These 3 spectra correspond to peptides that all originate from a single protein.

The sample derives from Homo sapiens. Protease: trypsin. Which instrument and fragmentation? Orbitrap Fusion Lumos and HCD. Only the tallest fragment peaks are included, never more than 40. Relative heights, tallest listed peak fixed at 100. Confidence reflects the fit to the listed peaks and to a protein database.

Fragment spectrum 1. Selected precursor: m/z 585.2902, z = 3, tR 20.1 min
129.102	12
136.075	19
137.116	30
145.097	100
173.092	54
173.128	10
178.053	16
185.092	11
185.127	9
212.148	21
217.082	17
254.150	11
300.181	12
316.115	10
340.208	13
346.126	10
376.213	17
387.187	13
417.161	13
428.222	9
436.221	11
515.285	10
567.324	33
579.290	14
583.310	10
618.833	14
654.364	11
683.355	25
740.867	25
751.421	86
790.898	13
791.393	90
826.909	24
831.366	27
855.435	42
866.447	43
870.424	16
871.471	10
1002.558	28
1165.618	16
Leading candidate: TATDEAYK[+8.0142]DPSNLQGK[+8.0142] 0.99
Peak identities: 212.148 [y2]; 340.208 [y3]; 654.364 [y6]; 751.421 [y7]; 376.213 [y7++]; 866.447 [y8]; 1002.558 [y9]; 1165.618 [y10]; 583.310 [y10++]; 618.833 [y11++]; 683.355 [y12++]; 740.867 [y13++]; 791.393 [y14++]; 826.909 [y15++]; 173.092 [b2]; 137.116 [y1-H2O]; 145.097 [a2]; 579.290 [parent-H2O+++]; 185.092 [internal-PS]; 217.082 [internal-TD]; 300.181 [internal-YK[+8.0142]]; 316.115 [internal-DEA]; 346.126 [internal-TDE]; 417.161 [internal-ATDE]; 136.075 [Y immonium]

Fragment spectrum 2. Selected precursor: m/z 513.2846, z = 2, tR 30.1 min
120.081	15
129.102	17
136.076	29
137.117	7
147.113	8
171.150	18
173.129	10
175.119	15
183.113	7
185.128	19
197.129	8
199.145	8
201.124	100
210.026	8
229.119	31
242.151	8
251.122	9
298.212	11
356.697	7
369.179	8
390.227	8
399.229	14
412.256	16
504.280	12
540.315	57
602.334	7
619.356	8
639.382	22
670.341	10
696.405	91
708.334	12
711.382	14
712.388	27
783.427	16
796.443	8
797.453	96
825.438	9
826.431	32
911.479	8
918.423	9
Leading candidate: DLTGVQNLR[+10.0083] 0.99
Peak identities: 185.128 [y1]; 298.212 [y2]; 412.256 [y3]; 540.315 [y4]; 639.382 [y5]; 696.405 [y6]; 797.453 [y7]; 399.229 [y7++]; 229.119 [b2]; 390.227 [y7-H2O++]; 369.179 [b4-H2O]; 201.124 [a2]; 504.280 [parent-H2O++]

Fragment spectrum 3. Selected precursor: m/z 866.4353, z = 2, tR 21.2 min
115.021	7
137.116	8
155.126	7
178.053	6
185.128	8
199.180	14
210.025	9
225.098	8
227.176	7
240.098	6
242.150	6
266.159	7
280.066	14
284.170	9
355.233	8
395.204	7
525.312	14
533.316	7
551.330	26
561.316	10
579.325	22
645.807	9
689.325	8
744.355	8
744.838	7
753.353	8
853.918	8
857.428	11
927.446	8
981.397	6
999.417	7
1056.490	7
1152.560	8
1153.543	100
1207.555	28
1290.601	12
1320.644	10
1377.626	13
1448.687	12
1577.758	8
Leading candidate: LIQSHPESAEDLQEK[+8.0142] 0.99
Peak identities: 155.126 [y1]; 284.170 [y2]; 525.312 [y4]; 927.446 [y8]; 1056.490 [y9]; 1153.543 [y10]; 1290.601 [y11]; 645.807 [y11++]; 1377.626 [y12]; 689.325 [y12++]; 753.353 [y13++]; 227.176 [b2]; 355.233 [b3]; 579.325 [b5]; 1207.555 [b11]; 1320.644 [b12]; 1448.687 [b13]; 1577.758 [b14]; 137.116 [y1-H2O]; 266.159 [y2-H2O]; 395.204 [y3-NH3]; 744.355 [y13-H2O++]; 744.838 [y13-NH3++]; 561.316 [b5-H2O]; 199.180 [a2]; 551.330 [a5]; 857.428 [parent-H2O++]; 225.098 [internal-SH]; 242.150 [internal-IQ]

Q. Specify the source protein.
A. Spectrin alpha chain, non-erythrocytic 1 (SPTAN1, Q13813).